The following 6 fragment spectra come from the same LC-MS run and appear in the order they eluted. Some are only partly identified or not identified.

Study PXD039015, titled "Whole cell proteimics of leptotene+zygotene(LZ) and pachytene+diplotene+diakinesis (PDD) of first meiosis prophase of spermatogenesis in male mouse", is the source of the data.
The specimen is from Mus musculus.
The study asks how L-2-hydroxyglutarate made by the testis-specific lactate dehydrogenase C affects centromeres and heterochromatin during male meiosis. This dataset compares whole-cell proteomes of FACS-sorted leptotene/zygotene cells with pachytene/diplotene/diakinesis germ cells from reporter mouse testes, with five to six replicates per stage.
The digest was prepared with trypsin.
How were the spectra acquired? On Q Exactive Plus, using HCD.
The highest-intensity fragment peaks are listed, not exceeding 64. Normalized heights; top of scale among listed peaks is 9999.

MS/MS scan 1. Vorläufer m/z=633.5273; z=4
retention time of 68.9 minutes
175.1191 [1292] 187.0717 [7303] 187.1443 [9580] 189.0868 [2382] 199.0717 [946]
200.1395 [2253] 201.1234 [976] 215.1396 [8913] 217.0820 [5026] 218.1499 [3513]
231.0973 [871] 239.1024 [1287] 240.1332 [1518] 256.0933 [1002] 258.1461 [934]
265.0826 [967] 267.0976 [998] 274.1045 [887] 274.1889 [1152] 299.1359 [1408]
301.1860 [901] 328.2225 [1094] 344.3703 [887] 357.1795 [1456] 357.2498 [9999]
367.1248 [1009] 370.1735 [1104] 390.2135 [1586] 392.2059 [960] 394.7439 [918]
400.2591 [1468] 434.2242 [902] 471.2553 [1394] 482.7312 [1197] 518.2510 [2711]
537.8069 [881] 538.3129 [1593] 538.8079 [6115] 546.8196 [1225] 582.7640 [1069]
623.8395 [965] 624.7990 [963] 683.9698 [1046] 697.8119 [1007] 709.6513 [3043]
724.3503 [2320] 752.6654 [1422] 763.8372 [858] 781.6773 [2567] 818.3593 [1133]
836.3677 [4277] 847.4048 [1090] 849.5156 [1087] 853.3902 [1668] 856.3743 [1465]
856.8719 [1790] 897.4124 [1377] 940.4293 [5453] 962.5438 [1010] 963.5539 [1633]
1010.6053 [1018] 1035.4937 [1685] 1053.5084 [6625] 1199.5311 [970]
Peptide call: GESESEAKGEMETEAKGESESEAK picked at isotope +2
Certainty: fairly high, 90%
Lower-ranked matches: none close
Chemical formula: C99H161N27O48S | Backbone bonds with an ion: 10 of 23 | Measured neutral mass: 2530.080 Da (M+2 peak)
Identified fragments:
175.1191 [1292][?] 187.0717 [7303][b2] 187.1443 [9580][?] 189.0868 [2382][?] 199.0717 [946][?]
200.1395 [2253][y2-H2O] 201.1234 [976][y2-NH3] 215.1396 [8913][?] 217.0820 [5026][?] 218.1499 [3513][y2]
231.0973 [871][?] 239.1024 [1287][?] 240.1332 [1518][?] 256.0933 [1002][b3-H2O] 258.1461 [934][?]
265.0826 [967][?] 267.0976 [998][?] 274.1045 [887][b3] 274.1889 [1152][?] 299.1359 [1408][?]
301.1860 [901][?] 328.2225 [1094][?] 344.3703 [887][?] 357.1795 [1456][?] 357.2498 [9999][?]
367.1248 [1009][?] 370.1735 [1104][?] 390.2135 [1586][?] 392.2059 [960][?] 394.7439 [918][?]
400.2591 [1468][?] 434.2242 [902][y4] 471.2553 [1394][?] 482.7312 [1197][y9++] 518.2510 [2711][y10++]
537.8069 [881][?] 538.3129 [1593][?] 538.8079 [6115][?] 546.8196 [1225][?] 582.7640 [1069][?]
623.8395 [965][?] 624.7990 [963][?] 683.9698 [1046][?] 697.8119 [1007][y13++] 709.6513 [3043][y20+++]
724.3503 [2320][?] 752.6654 [1422][y21+++] 763.8372 [858][?] 781.6773 [2567][y22+++] 818.3593 [1133][b8]
836.3677 [4277][y8] 847.4048 [1090][?] 849.5156 [1087][?] 853.3902 [1668][?] 856.3743 [1465][y16++]
856.8719 [1790][y16++ M+1] 897.4124 [1377][?] 940.4293 [5453][?] 962.5438 [1010][?] 963.5539 [1633][?]
1010.6053 [1018][?] 1035.4937 [1685][y10] 1053.5084 [6625][?] 1199.5311 [970][?]

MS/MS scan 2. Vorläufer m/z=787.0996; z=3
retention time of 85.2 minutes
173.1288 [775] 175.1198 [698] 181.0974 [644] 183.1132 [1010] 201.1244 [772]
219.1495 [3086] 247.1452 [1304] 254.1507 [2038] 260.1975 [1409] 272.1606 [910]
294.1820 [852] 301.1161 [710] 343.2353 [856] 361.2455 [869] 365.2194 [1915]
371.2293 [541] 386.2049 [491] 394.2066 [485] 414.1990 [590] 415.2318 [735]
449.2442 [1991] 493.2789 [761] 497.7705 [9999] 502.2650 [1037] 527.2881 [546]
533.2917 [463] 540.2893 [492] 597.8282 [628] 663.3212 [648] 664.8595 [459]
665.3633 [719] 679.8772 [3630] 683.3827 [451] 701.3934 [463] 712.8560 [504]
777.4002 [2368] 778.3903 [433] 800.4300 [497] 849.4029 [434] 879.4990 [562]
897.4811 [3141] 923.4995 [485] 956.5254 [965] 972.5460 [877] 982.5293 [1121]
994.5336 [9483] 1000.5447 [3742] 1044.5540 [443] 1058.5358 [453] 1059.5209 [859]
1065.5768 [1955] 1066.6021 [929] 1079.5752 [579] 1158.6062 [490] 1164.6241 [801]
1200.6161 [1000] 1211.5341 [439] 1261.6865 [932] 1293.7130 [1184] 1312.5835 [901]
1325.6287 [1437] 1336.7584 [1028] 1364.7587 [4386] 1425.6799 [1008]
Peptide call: LSAVSSRPTTPPVAPPQAVSGPNK picked at isotope +1
Certainty: high, 99%
Lower-ranked matches: none close
Chemical formula: C103H172N30O33 | Backbone bonds with an ion: 13 of 23 | Measured neutral mass: 2358.277 Da (M+1 peak)
Identified fragments:
173.1288 [775][a2] 175.1198 [698][?] 181.0974 [644][?] 183.1132 [1010][b2-H2O] 201.1244 [772][b2]
219.1495 [3086][?] 247.1452 [1304][?] 254.1507 [2038][b3-H2O] 260.1975 [1409][?] 272.1606 [910][b3]
294.1820 [852][int PPV] 301.1161 [710][?] 343.2353 [856][a4] 361.2455 [869][?] 365.2194 [1915][int PPVA]
371.2293 [541][b4] 386.2049 [491][int QAVS] 394.2066 [485][int APPQ] 414.1990 [590][?] 415.2318 [735][y4]
449.2442 [1991][y9++] 493.2789 [761][int PPQAV] 497.7705 [9999][y10++] 502.2650 [1037][y5] 527.2881 [546][b6-H2O]
533.2917 [463][y11++] 540.2893 [492][b11-H2O++] 597.8282 [628][b12++] 663.3212 [648][?] 664.8595 [459][?]
665.3633 [719][?] 679.8772 [3630][y14++] 683.3827 [451][b7-H2O] 701.3934 [463][b7] 712.8560 [504][?]
777.4002 [2368][?] 778.3903 [433][?] 800.4300 [497][y8] 849.4029 [434][?] 879.4990 [562][?]
897.4811 [3141][y9] 923.4995 [485][?] 956.5254 [965][?] 972.5460 [877][b20++] 982.5293 [1121][b10-H2O]
994.5336 [9483][y10] 1000.5447 [3742][b10] 1044.5540 [443][?] 1058.5358 [453][?] 1059.5209 [859][?]
1065.5768 [1955][y11] 1066.6021 [929][?] 1079.5752 [579][y22++] 1158.6062 [490][?] 1164.6241 [801][y12]
1200.6161 [1000][?] 1211.5341 [439][?] 1261.6865 [932][y13] 1293.7130 [1184][b13] 1312.5835 [901][?]
1325.6287 [1437][?] 1336.7584 [1028][a14] 1364.7587 [4386][b14] 1425.6799 [1008][?]

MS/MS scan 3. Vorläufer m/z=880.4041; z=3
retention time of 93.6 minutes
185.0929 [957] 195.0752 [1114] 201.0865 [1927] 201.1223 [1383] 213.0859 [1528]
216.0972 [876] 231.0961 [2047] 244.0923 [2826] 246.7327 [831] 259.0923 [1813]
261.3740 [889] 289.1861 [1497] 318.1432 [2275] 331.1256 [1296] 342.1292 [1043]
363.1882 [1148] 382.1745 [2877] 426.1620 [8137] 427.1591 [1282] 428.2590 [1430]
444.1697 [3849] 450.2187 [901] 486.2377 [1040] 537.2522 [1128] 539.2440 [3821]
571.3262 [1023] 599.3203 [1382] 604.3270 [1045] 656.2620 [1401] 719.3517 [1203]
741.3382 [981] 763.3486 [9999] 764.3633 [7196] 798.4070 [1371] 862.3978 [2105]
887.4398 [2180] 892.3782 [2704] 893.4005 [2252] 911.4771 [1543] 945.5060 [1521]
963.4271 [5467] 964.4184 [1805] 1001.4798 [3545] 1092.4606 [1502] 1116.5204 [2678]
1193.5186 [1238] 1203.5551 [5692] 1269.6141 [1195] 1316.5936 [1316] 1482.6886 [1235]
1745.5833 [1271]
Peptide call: GPYPALQASETAEETEAEPESSSEK picked at isotope +2
Certainty: high, 98%
Lower-ranked matches: none close
Chemical formula: C110H169N27O48 | Backbone bonds with an ion: 12 of 24 | Measured neutral mass: 2638.190 Da (M+2 peak)
Identified fragments:
185.0929 [957][?] 195.0752 [1114][?] 201.0865 [1927][?] 201.1223 [1383][?] 213.0859 [1528][?]
216.0972 [876][?] 231.0961 [2047][?] 244.0923 [2826][?] 246.7327 [831][?] 259.0923 [1813][?]
261.3740 [889][?] 289.1861 [1497][?] 318.1432 [2275][b3] 331.1256 [1296][?] 342.1292 [1043][?]
363.1882 [1148][y3] 382.1745 [2877][y7++] 426.1620 [8137][?] 427.1591 [1282][?] 428.2590 [1430][?]
444.1697 [3849][?] 450.2187 [901][y4] 486.2377 [1040][b5] 537.2522 [1128][y5] 539.2440 [3821][?]
571.3262 [1023][a6] 599.3203 [1382][b6] 604.3270 [1045][?] 656.2620 [1401][?] 719.3517 [1203][?]
741.3382 [981][?] 763.3486 [9999][y7] 764.3633 [7196][?] 798.4070 [1371][b8] 862.3978 [2105][?]
887.4398 [2180][?] 892.3782 [2704][y8] 893.4005 [2252][?] 911.4771 [1543][?] 945.5060 [1521][?]
963.4271 [5467][y9] 964.4184 [1805][?] 1001.4798 [3545][?] 1092.4606 [1502][y10] 1116.5204 [2678][?]
1193.5186 [1238][y11] 1203.5551 [5692][?] 1269.6141 [1195][?] 1316.5936 [1316][?] 1482.6886 [1235][?]
1745.5833 [1271][?]

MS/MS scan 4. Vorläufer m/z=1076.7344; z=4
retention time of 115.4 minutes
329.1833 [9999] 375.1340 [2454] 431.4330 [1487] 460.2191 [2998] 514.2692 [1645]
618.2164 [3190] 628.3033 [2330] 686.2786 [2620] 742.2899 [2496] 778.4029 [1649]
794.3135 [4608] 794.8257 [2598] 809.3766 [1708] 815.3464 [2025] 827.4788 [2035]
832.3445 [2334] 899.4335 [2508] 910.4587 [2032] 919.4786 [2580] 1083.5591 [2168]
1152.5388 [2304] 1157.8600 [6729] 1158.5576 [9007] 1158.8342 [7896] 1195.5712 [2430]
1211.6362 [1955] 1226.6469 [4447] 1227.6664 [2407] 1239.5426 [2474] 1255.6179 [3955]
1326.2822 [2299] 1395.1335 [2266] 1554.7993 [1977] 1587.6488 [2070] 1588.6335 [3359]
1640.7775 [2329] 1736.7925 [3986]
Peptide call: TLNMENEPDNEEVDEATRPN[+0.9840]GDYDTELQALHEMVQQK
Certainty: low, 55%
Lower-ranked matches: none close
Measured neutral mass: 4302.908 Da
Identified fragments:
329.1833 [9999][b3] 375.1340 [2454][int NME] 431.4330 [1487][?] 460.2191 [2998][b4] 514.2692 [1645][?]
618.2164 [3190][?] 628.3033 [2330][?] 686.2786 [2620][b6-NH3] 742.2899 [2496][?] 778.4029 [1649][?]
794.3135 [4608][?] 794.8257 [2598][?] 809.3766 [1708][?] 815.3464 [2025][?] 827.4788 [2035][?]
832.3445 [2334][b7] 899.4335 [2508][y7] 910.4587 [2032][?] 919.4786 [2580][?] 1083.5591 [2168][y9]
1152.5388 [2304][?] 1157.8600 [6729][?] 1158.5576 [9007][?] 1158.8342 [7896][?] 1195.5712 [2430][?]
1211.6362 [1955][y10] 1226.6469 [4447][?] 1227.6664 [2407][?] 1239.5426 [2474][?] 1255.6179 [3955][?]
1326.2822 [2299][?] 1395.1335 [2266][y24++] 1554.7993 [1977][y13] 1587.6488 [2070][?] 1588.6335 [3359][?]
1640.7775 [2329][?] 1736.7925 [3986][y30++]

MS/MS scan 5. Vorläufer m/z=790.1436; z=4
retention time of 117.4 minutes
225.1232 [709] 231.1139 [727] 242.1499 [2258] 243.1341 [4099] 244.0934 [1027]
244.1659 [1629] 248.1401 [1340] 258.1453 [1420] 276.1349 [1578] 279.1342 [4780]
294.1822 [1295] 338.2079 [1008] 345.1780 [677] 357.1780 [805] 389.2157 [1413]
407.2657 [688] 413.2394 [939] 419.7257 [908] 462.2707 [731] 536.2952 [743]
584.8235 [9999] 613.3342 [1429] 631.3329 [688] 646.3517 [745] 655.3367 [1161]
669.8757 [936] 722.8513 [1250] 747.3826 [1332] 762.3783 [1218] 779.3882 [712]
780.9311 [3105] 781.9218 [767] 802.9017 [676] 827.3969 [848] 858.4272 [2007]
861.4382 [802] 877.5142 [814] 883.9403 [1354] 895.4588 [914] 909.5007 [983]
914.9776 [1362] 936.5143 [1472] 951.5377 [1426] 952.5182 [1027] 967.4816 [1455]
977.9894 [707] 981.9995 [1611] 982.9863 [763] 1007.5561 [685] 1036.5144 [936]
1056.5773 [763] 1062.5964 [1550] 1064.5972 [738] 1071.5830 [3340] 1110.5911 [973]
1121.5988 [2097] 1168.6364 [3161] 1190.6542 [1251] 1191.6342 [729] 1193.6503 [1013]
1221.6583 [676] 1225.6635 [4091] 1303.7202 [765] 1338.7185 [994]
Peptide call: SGLSQVN[+0.9840]QHDIDQLQSDAVNAFGESLQKK
Certainty: very low, 30%
Lower-ranked matches: SGLSQVNQHDIDQLQSDAVNAFGESLQKK picked at isotope +1 - very low, 15%; SGLSQVNQHDIDQLQ[+0.9840]SDAVNAFGESLQKK - very low, 15%; SGLSQVNQHDIDQ[+0.9840]LQSDAVNAFGESLQKK - very low, 10%
Measured neutral mass: 3156.545 Da
Identified fragments under the best match:
225.1232 [709][?] 231.1139 [727][?] 242.1499 [2258][?] 243.1341 [4099][?] 244.0934 [1027][?]
244.1659 [1629][?] 248.1401 [1340][?] 258.1453 [1420][b3] 276.1349 [1578][?] 279.1342 [4780][?]
294.1822 [1295][?] 338.2079 [1008][?] 345.1780 [677][b4] 357.1780 [805][?] 389.2157 [1413][?]
407.2657 [688][?] 413.2394 [939][?] 419.7257 [908][?] 462.2707 [731][?] 536.2952 [743][?]
584.8235 [9999][?] 613.3342 [1429][?] 631.3329 [688][?] 646.3517 [745][y12++] 655.3367 [1161][?]
669.8757 [936][?] 722.8513 [1250][?] 747.3826 [1332][y14++] 762.3783 [1218][?] 779.3882 [712][?]
780.9311 [3105][?] 781.9218 [767][?] 802.9017 [676][y15-NH3++] 827.3969 [848][?] 858.4272 [2007][?]
861.4382 [802][?] 877.5142 [814][?] 883.9403 [1354][?] 895.4588 [914][?] 909.5007 [983][?]
914.9776 [1362][?] 936.5143 [1472][y8] 951.5377 [1426][?] 952.5182 [1027][?] 967.4816 [1455][y26+++]
977.9894 [707][?] 981.9995 [1611][?] 982.9863 [763][?] 1007.5561 [685][y9] 1036.5144 [936][?]
1056.5773 [763][?] 1062.5964 [1550][?] 1064.5972 [738][?] 1071.5830 [3340][?] 1110.5911 [973][?]
1121.5988 [2097][y10] 1168.6364 [3161][?] 1190.6542 [1251][?] 1191.6342 [729][?] 1193.6503 [1013][?]
1221.6583 [676][?] 1225.6635 [4091][?] 1303.7202 [765][?] 1338.7185 [994][?]

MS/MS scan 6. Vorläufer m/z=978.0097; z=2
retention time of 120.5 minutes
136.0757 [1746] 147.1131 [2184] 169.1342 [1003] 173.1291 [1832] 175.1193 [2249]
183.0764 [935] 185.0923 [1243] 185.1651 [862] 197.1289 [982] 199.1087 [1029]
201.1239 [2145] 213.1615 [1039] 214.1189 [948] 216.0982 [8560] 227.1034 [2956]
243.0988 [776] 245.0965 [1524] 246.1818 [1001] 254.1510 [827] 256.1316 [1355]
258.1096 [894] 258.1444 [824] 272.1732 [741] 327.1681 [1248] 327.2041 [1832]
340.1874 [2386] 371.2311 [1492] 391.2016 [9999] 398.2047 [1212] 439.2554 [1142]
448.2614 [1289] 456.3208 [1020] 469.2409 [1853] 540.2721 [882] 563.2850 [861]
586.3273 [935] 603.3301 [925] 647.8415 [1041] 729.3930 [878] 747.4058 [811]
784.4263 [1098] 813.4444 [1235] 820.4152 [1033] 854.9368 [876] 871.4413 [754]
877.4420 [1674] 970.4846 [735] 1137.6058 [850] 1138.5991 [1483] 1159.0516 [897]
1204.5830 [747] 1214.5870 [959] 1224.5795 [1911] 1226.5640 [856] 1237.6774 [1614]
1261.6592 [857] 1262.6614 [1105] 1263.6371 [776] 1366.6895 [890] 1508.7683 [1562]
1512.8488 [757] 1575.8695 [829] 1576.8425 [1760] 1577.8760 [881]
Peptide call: SQYPEIVFLGTGSAIPM[+15.9949]K picked at isotope +1
Certainty: medium, 65%
Lower-ranked matches: none close
Measured neutral mass: 1954.005 Da (M+1 peak)
Identified fragments:
136.0757 [1746][immonium Y] 147.1131 [2184][y1] 169.1342 [1003][?] 173.1291 [1832][?] 175.1193 [2249][?]
183.0764 [935][?] 185.0923 [1243][?] 185.1651 [862][?] 197.1289 [982][?] 199.1087 [1029][?]
201.1239 [2145][?] 213.1615 [1039][?] 214.1189 [948][?] 216.0982 [8560][b2] 227.1034 [2956][?]
243.0988 [776][?] 245.0965 [1524][?] 246.1818 [1001][?] 254.1510 [827][?] 256.1316 [1355][?]
258.1096 [894][?] 258.1444 [824][?] 272.1732 [741][?] 327.1681 [1248][?] 327.2041 [1832][y3-CH4SO]
340.1874 [2386][int PEI] 371.2311 [1492][?] 391.2016 [9999][y3] 398.2047 [1212][?] 439.2554 [1142][int PEIV]
448.2614 [1289][?] 456.3208 [1020][?] 469.2409 [1853][?] 540.2721 [882][?] 563.2850 [861][?]
586.3273 [935][int PEIVF] 603.3301 [925][?] 647.8415 [1041][?] 729.3930 [878][?] 747.4058 [811][?]
784.4263 [1098][?] 813.4444 [1235][y9-CH4SO] 820.4152 [1033][y8] 854.9368 [876][?] 871.4413 [754][?]
877.4420 [1674][y9] 970.4846 [735][?] 1137.6058 [850][y11] 1138.5991 [1483][y11 M+1] 1159.0516 [897][?]
1204.5830 [747][?] 1214.5870 [959][?] 1224.5795 [1911][?] 1226.5640 [856][?] 1237.6774 [1614][?]
1261.6592 [857][?] 1262.6614 [1105][?] 1263.6371 [776][?] 1366.6895 [890][?] 1508.7683 [1562][?]
1512.8488 [757][?] 1575.8695 [829][y15] 1576.8425 [1760][?] 1577.8760 [881][?]